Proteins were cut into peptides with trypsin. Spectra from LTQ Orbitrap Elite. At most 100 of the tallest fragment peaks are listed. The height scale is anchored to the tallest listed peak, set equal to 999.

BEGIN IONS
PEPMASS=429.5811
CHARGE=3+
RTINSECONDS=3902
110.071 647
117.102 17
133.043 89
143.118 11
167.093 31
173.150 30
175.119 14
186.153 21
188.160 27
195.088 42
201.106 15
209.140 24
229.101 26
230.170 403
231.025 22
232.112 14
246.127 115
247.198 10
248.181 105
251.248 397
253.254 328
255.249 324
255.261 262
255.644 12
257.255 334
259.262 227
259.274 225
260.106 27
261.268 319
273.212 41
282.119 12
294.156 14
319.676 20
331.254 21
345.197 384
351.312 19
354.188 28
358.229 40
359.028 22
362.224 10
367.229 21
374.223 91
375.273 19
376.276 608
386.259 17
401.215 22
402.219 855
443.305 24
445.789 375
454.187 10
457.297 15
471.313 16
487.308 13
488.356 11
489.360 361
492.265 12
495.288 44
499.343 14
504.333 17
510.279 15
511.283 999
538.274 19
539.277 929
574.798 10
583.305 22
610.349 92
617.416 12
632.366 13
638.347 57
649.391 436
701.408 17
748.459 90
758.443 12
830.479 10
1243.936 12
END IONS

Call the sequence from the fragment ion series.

Precursor: m/z 429.5811; charge: 3+; neutral mass: 1285.721 Da.

y series, reading in from the C-terminus, initial value water plus a proton (19.018):
y1 376.276: +357.258 = K(+229.16)
y2 489.360: +113.084 = L/I
y3 649.391: +160.031 = C(+57.02)
y4 748.459: +99.068 = V
Final y -> MH+: 538.27 = a gap of unknown composition

The b ions, taken from the N-terminus, build up from a proton (1.007):
b1 345.197: +344.190 = perhaps D, after taking off the terminal +229.16
b2 402.219: +57.022 = G
b3 539.277: +137.058 = H
b4 638.347: +99.070 = V
The whole peptide (MH+ - H2O) lies 630.37 above the last b ion, matching a gap of unknown composition

Partial sequence: [gap 344.190]GHVC[+57.0215]LK[+229.1629]. Any L could be I.

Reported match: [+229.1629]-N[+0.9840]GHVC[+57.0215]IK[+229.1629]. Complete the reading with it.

344.190 = [+229.1629]-N[+0.9840] (calculated 344.190)
Peptide mass: 1285.722 Da (calculated).

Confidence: 0.99
Fragment ions:
376.28 y1
489.36 y2
649.39 y3
748.46 y4
345.20 b1
402.22 b2
539.28 b3
638.35 b4
319.68 b4++
632.37 y3-NH3
374.22 a2
511.28 a3
610.35 a4
167.09 GH-CO internal
195.09 GH internal
232.11 VC[+57.0215]-CO internal
260.11 VC[+57.0215] internal
294.16 GHV internal
454.19 GHVC[+57.0215] internal
110.07 H immonium
133.04 C(cam) immonium
230.17 whole tag